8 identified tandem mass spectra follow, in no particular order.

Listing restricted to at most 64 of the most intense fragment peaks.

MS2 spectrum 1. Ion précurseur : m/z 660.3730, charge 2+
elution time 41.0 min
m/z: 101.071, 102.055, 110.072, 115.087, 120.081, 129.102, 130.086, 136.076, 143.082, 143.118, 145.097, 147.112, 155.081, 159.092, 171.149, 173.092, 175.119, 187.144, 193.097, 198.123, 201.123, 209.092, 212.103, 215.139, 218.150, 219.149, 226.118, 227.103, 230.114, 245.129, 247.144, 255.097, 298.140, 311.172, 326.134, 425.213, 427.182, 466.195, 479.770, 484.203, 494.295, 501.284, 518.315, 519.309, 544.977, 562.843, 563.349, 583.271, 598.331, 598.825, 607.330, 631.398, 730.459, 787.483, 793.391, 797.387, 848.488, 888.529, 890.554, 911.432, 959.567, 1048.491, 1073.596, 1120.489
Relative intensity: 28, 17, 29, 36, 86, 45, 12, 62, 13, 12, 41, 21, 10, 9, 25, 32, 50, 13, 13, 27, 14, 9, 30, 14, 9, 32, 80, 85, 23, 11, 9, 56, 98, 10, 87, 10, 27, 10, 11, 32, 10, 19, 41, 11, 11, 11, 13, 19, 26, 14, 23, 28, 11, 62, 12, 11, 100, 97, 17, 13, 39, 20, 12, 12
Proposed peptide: VFPQPGSLYLAK (prob. 0.90)
Calculated mass: 1318.7285 Da | Error: +2.2 ppm | Matched intensity: 24% | From protein: Breast cancer type 2 susceptibility protein (BRCA2, P51587) | Observed mass: 1318.731 Da | Residues whose order the peaks leave open: V1-F2, P3-Q4, P5-L8, Y9-L10
Ion assignments: {"immonium Q": 101.071, "immonium F": 120.081, "y1-18": 129.102, "y1-17": 130.086, "immonium Y": 136.076, "y1": 147.112, "y2-17": 201.123, "y2": 218.150, "a2": 219.149, "b2": 247.144, "y9-18^2+": 479.770, "y4": 494.295, "y8": 848.488, "y10": 1073.596}

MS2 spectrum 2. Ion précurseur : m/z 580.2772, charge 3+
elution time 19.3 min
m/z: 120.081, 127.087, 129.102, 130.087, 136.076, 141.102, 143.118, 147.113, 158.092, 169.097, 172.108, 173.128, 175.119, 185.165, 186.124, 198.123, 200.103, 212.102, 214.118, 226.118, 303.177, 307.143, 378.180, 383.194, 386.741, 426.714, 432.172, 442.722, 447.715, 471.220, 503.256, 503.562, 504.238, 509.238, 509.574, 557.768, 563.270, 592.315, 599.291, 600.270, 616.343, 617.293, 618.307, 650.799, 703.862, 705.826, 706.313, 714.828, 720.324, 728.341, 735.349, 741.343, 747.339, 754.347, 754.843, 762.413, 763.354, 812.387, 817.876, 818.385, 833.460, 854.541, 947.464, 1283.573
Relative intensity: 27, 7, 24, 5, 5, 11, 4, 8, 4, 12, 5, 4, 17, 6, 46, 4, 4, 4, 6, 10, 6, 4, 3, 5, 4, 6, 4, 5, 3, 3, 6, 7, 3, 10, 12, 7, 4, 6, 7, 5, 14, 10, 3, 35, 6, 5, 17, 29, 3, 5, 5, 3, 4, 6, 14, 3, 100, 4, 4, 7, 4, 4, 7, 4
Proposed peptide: NVPQGETEREYFNR (prob. 0.99)
Calculated mass: 1737.8071 Da | Error: +1.6 ppm | Matched intensity: 60% | From protein: E3 ubiquitin-protein ligase RBBP6 (RBBP6, Q7Z6E9) | Observed mass: 1737.810 Da | Residues whose order the peaks leave open: N1-V2, G5-E6, T7-E8, Y11-N13
Ion assignments: {"immonium F": 120.081, "immonium Y": 136.076, "y1-17": 158.092, "y1": 175.119, "a2": 186.124, "int(PQ-28)": 198.123, "b2": 214.118, "int(PQ)": 226.118, "y6^2+": 442.722, "y12^3+": 509.238, "y12^3+ 13C": 509.574, "y8^2+": 557.768, "y4": 599.291, "y10^2+": 650.799, "y11-18^2+": 705.826, "y11-17^2+": 706.313, "y11^2+": 714.828, "y5": 728.341, "y12-18^2+": 754.347, "y12-17^2+": 754.843, "y12^2+": 763.354, "y10-17": 1283.573}

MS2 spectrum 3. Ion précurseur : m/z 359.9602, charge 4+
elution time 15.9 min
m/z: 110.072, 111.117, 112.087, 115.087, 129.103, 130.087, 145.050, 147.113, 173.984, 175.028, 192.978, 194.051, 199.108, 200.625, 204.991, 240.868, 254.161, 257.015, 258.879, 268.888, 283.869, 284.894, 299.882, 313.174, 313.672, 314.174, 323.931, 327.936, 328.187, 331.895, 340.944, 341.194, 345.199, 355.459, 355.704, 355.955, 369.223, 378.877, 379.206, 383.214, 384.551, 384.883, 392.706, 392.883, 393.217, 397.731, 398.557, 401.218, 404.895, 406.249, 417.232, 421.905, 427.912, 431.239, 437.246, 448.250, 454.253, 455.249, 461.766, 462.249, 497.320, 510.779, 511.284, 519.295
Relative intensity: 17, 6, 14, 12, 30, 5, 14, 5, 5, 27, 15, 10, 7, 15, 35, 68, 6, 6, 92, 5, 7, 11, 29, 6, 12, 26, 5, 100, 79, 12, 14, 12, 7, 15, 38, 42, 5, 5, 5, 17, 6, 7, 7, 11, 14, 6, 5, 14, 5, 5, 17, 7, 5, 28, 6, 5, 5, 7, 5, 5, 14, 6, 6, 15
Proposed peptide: RSRPETGRPRPK (prob. 0.98)
Calculated mass: 1435.8120 Da | Error: -0.2 ppm | Matched intensity: 27% | Observed mass: 1435.812 Da | Residues whose order the peaks leave open: R1-R3, P4-E5, T6-G7, P9-R10
Ion assignments: {"immonium R-17": 112.087, "y1-18": 129.103, "y1-17": 130.087, "y1": 147.113, "b3^2+": 200.625, "b5^2+": 313.672, "b8^3+": 314.174, "parent-18^4+": 355.459, "parent-17^4+": 355.704, "parent-17^4+ 13C": 355.955, "b3-17": 383.214, "b7^2+": 392.706, "y7-17^2+": 397.731, "b10^3+": 398.557, "y7^2+": 406.249, "y8-18^2+": 461.766, "b8-17^2+": 462.249, "y4": 497.320, "y9^2+": 519.295}

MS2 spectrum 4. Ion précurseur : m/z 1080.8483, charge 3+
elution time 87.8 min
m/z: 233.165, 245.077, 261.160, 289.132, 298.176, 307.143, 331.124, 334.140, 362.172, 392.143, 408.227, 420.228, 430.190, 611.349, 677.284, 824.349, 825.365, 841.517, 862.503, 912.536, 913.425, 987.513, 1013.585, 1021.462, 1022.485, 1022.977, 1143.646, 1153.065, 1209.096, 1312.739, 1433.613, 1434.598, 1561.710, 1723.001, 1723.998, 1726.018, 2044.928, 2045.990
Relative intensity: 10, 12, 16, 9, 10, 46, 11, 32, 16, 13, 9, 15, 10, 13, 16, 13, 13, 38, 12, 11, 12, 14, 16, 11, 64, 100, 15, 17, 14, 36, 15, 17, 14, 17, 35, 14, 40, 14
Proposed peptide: DVFADEFIFLPGNTLKDFEEGC[Carbamidomethyl]YLLC[Carbamidomethyl]K (prob. 0.90)
Calculated mass: 3239.5195 Da | Error: +1.1 ppm | Matched intensity: 38% | From protein: Dihydroxyacetone phosphate acyltransferase (GNPAT, O15228) | Observed mass: 3239.523 Da | Residues whose order the peaks leave open: D1-F3, A4-E6, I8-L10, P11-L15, D17-E20, G21-L24, C26-K27
Ion assignments: {"y2-18": 289.132, "y2": 307.143, "int(FAD)": 334.140, "b3": 362.172, "int(DEF)": 392.143, "int(FIF)": 408.227, "y3": 420.228, "int(PGNTLK)": 611.349, "b6": 677.284, "b7": 824.349, "y7": 913.425, "y17^2+": 1022.485, "y20^2+": 1209.096, "y11": 1433.613, "y12": 1561.710}

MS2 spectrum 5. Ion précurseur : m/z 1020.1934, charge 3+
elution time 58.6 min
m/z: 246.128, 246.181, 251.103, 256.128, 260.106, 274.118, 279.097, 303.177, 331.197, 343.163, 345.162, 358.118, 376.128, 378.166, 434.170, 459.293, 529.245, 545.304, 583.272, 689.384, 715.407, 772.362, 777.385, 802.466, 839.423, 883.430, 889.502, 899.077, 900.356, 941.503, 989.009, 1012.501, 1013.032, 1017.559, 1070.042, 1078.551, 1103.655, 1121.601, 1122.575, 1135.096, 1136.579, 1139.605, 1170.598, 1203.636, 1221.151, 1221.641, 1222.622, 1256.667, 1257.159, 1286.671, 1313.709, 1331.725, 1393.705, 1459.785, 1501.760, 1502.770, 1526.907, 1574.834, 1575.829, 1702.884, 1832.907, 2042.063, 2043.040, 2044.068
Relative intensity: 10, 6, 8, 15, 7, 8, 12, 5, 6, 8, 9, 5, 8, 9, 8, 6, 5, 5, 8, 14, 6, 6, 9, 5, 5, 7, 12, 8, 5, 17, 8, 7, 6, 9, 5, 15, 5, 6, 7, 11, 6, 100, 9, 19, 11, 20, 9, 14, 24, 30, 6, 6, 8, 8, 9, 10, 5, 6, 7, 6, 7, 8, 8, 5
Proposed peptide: SSVC[Carbamidomethyl]LATALNPIEQDQKWQSITENVVK (prob. 0.99)
Calculated mass: 3057.5441 Da | Error: +4.7 ppm | Matched intensity: 42% | From protein: Serine/threonine-protein kinase SMG1 (SMG1, Q96Q15) | Observed mass: 3057.558 Da | Residues whose order the peaks leave open: S1-C4, P11-E13, T22-E23, N24-V25, V26-K27
Ion assignments: {"y2": 246.181, "b3-18": 256.128, "int(ENV)": 343.163, "int(C[Carbamidomethyl]LA)": 345.162, "b4": 434.170, "y4": 459.293, "b5-18": 529.245, "int(PIEQD)": 583.272, "y6": 689.384, "b8-18": 772.362, "y7": 802.466, "y8": 889.502, "b18-18^2+": 1012.501, "y17-17^2+": 1013.032, "y9": 1017.559, "y18-17^2+": 1070.042, "y18^2+": 1078.551, "y19^2+": 1135.096, "y20^2+": 1170.598, "y10": 1203.636, "y21^2+": 1221.151, "y22^2+": 1256.667, "y22^2+ 13C": 1257.159, "y11-18": 1313.709, "y11": 1331.725, "y12": 1459.785, "y13": 1574.834, "y13 13C": 1575.829, "y14": 1702.884, "y17": 2042.063}

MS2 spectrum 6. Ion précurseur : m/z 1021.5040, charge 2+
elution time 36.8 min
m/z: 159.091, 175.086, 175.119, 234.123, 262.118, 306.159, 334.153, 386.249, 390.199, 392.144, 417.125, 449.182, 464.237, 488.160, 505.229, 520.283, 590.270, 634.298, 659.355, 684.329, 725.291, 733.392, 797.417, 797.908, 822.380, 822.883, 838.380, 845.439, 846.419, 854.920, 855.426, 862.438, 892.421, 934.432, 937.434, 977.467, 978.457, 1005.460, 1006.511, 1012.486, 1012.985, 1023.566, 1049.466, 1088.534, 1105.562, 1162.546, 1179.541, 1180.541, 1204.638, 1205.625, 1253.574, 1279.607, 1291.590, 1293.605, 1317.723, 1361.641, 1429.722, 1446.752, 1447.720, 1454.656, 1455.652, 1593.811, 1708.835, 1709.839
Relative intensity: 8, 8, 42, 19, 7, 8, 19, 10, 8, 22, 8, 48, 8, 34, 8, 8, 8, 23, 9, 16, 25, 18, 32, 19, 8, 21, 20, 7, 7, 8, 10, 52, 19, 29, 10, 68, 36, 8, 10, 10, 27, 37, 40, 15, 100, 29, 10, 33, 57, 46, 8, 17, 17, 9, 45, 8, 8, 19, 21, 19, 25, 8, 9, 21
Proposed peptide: FWDFELVKDENSTQKR (prob. 0.99)
Calculated mass: 2040.9905 Da | Error: +1.4 ppm | Matched intensity: 58% | From protein: WD repeat-containing protein 3 (WDR3, Q9UNX4) | Observed mass: 2040.993 Da | Residues whose order the peaks leave open: F1-W2, N11-K15
Ion assignments: {"immonium W": 159.091, "y1": 175.119, "a2": 306.159, "b2": 334.153, "int(FEL)": 390.199, "int(DFE)": 392.144, "b3": 449.182, "int(DFEL)": 505.229, "y11^2+": 659.355, "b5": 725.291, "y6": 733.392, "y13^2+": 797.417, "b6": 838.380, "y14-17^2+": 846.419, "y14^2+": 854.920, "y14^2+ 13C": 855.426, "y7": 862.438, "b15^2+": 934.432, "b7": 937.434, "y8": 977.467, "parent-18^2+": 1012.486, "parent-17^2+": 1012.985, "y9-17": 1088.534, "y9": 1105.562, "b9-18": 1162.546, "y10": 1204.638, "b10-18": 1291.590, "y11": 1317.723, "y12-17": 1429.722, "y12": 1446.752, "y13": 1593.811, "y14": 1708.835}

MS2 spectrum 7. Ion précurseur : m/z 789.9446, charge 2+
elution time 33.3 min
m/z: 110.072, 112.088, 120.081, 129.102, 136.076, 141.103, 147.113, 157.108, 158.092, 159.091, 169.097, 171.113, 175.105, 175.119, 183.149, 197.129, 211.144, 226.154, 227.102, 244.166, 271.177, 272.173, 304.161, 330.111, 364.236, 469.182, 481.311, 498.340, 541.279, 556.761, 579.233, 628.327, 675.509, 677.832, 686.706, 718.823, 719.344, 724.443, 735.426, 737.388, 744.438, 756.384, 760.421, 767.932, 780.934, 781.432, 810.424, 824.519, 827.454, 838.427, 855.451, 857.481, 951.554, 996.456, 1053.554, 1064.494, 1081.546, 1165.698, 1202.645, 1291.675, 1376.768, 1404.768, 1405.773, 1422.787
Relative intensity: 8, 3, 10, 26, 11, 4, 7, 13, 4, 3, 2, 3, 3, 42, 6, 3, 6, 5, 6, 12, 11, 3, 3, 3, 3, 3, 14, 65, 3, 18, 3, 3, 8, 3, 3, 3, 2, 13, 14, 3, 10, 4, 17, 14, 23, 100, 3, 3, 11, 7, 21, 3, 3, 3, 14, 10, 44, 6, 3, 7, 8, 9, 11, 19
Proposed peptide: RPC[Carbamidomethyl]TIQVPEPILR (prob. 0.99)
Calculated mass: 1577.8712 Da | Error: +2.2 ppm | Matched intensity: 68% | From protein: ATP-dependent RNA helicase DHX30 (DHX30, Q7L2E3) | Observed mass: 1577.875 Da | Residues whose order the peaks leave open: P2-C3, T4-I5, P8-E9, P10-I11
Ion assignments: {"immonium R-17": 112.088, "y1-18": 157.108, "y1-17": 158.092, "y1": 175.119, "int(PI-28)": 183.149, "int(VP)": 197.129, "int(PI)": 211.144, "int(PE)": 227.102, "y2-17": 271.177, "y4-17": 481.311, "y4": 498.340, "b9^2+": 541.279, "b5": 628.327, "y6": 724.443, "b6": 756.384, "parent-18^2+": 780.934, "parent-17^2+": 781.432, "a7": 827.454, "b7-17": 838.427, "b7": 855.451, "y8": 951.554, "a9": 1053.554, "b9": 1081.546, "y10": 1165.698, "b11": 1291.675, "a12": 1376.768, "b12": 1404.768, "y12-17": 1405.773, "y12": 1422.787}

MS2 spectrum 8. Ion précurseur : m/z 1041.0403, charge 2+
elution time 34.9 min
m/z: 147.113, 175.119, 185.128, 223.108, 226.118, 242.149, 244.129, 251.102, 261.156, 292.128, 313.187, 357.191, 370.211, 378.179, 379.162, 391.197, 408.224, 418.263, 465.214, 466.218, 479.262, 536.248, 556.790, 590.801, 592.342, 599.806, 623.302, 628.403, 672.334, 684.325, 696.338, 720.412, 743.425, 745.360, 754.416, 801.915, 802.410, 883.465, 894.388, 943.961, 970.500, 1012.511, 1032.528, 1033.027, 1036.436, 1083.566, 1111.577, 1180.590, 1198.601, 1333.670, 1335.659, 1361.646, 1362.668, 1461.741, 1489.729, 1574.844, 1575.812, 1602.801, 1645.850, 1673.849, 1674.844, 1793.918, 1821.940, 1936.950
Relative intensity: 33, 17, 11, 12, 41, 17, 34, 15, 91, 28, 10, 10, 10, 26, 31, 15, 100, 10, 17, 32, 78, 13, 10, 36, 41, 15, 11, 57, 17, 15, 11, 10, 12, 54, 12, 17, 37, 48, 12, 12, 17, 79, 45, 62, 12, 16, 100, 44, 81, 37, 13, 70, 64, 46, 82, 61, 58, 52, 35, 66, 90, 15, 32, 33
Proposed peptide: VAQGIREEEVSYQLAFNK (prob. 0.99)
Calculated mass: 2080.0589 Da | Error: +3.4 ppm | Matched intensity: 67% | From protein: Exocyst complex component 1 (EXOC1, Q9NV70) | Observed mass: 2080.066 Da | Residues whose order the peaks leave open: V1-E7
Ion assignments: {"y1": 147.113, "int(LA)": 185.128, "int(SY-28)": 223.108, "int(QL)": 242.149, "y2-17": 244.129, "int(SY)": 251.102, "y2": 261.156, "int(YQ)": 292.128, "int(QLA)": 313.187, "int(AQGI)": 370.211, "int(SYQ)": 379.162, "y3-17": 391.197, "y3": 408.224, "y4": 479.262, "b11-18^2+": 590.801, "y5": 592.342, "b11^2+": 599.806, "b12-18^2+": 672.334, "y6": 720.412, "b13^2+": 745.360, "b7": 754.416, "b14^2+": 801.915, "b8": 883.465, "y8": 970.500, "b9": 1012.511, "parent-17^2+": 1032.528, "parent-17^2+ 13C": 1033.027, "b10": 1111.577, "b11-18": 1180.590, "b11": 1198.601, "a13": 1461.741, "b13": 1489.729, "b14": 1602.801, "a15": 1645.850, "b15": 1673.849, "b15 13C": 1674.844}

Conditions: The sample derives from Homo sapiens. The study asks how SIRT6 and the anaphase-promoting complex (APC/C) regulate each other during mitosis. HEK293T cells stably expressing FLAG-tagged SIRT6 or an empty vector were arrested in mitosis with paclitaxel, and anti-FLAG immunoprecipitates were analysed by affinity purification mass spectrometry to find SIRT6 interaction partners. Digestion protease: trypsin. Measured on Q Exactive HF (HCD).